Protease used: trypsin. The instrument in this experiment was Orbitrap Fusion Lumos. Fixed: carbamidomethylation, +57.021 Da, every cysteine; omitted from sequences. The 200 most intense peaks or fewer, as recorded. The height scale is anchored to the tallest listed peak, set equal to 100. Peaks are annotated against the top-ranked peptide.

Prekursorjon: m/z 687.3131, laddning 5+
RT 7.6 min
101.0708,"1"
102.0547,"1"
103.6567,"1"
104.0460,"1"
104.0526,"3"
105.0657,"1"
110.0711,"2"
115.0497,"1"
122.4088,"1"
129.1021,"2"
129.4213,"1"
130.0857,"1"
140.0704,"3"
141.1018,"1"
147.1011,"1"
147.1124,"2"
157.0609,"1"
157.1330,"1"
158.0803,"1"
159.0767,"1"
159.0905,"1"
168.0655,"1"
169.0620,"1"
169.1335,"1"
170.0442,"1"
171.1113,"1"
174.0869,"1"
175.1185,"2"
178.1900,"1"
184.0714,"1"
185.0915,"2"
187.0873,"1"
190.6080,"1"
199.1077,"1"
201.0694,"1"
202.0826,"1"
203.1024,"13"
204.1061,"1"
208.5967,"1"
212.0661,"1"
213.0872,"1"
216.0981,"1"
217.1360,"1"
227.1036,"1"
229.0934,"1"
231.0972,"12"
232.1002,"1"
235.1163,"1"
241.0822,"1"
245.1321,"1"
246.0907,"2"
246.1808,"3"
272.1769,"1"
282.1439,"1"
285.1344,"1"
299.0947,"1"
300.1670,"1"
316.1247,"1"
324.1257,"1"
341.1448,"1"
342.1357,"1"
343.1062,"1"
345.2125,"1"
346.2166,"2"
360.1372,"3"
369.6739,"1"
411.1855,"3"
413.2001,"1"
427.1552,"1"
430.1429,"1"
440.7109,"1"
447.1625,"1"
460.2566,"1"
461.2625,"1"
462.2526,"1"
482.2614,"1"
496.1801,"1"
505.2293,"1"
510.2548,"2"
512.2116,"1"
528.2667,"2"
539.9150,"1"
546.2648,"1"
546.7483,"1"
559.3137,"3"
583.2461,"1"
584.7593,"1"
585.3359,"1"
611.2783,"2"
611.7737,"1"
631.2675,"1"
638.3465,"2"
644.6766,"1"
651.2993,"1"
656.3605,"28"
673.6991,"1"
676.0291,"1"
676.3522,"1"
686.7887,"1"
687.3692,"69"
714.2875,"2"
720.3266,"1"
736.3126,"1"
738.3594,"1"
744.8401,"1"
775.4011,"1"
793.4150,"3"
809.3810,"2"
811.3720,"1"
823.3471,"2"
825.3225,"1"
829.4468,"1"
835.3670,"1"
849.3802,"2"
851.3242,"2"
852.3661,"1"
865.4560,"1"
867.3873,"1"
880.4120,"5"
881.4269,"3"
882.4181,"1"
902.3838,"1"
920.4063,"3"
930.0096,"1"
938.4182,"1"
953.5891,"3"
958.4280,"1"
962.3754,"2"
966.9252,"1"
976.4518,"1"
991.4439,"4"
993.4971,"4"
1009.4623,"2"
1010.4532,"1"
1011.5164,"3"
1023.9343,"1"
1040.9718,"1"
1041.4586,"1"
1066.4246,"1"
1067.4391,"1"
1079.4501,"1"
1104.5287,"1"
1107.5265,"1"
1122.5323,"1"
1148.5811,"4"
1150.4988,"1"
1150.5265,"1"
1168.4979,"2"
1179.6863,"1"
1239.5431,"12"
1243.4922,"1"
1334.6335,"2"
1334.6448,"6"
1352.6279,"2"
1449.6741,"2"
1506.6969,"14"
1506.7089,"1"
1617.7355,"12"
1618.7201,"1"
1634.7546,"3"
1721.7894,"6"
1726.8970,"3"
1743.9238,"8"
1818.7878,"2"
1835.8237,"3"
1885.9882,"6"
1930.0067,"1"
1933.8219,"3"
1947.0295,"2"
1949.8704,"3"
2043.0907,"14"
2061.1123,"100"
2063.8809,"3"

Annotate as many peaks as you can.
147.1124 (y1 +K) | 246.1808 (y2 +V) | 462.2526 (y4 +SE) | 559.3137 (y5 +P) | 656.3605 (y6 +P) | 793.4150 (y7 +H) | 1011.5164 (y9 +FA) | 1148.5811 (y10 +H) | 1334.6448 (y12 +GE) | 1449.6741 (y13 +D) | 1506.6969 (y14 +G) | 1634.7546 (y15 +Q) | 1721.7894 (y16 +S) | 1835.8237 (y17 +N) | 1949.8704 (y18 +N) | 231.0972 (b2 +TE) | 360.1372 (b3 +E) | 1168.4979 (b11) | 584.7593 (b11^2) | 1239.5431 (b12 +A) | 1352.6279 (b13 +I) | 129.1021 (y1-18) | 130.0857 (y1-17) | 638.3465 (y6-18) | 775.4011 (y7-18) | 744.8401 (y14-18^2) | 1617.7355 (y15-17) | 1818.7878 (y17-17) | 966.9252 (y18-17^2) | 2063.8809 (y19-17) | 213.0872 (b2-18) | 1150.4988 (b11-18) | 611.2783 (b12-18^2) | 1334.6335 (b13-18) | 203.1024 (a2) | 171.1113 (internal-PT-28) | 174.0869 (internal-NS-28) | 184.0714 (internal-NS-18) | 185.0915 (internal-PS) | 199.1077 (internal-PT) | 202.0826 (internal-NS) | 216.0981 (internal-SQ) | 217.1360 (internal-IM-28) | 227.1036 (internal-EP) | 229.0934 (internal-NN) | 235.1163 (internal-HP) | 245.1321 (internal-IM) | 246.0907 (internal-MN) | 282.1439 (internal-PPS) | 285.1344 (internal-HF) | 316.1247 (internal-NNS) | 411.1855 (internal-PPSE) | 413.2001 (internal-PSEV) | 447.1625 (internal-MNNS) | 510.2548 (internal-PPSEV) | 101.0708 (immonium Q) | 102.0547 (immonium E) | 104.0526 (immonium M) | 110.0711 (immonium H) | 204.1061 (a2 isotope) | 232.1002 (b2 isotope)

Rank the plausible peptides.
TEEPTVHSSEAAIMNNSQGDGEHFAHPPSEVK
Estimated probability: 0.99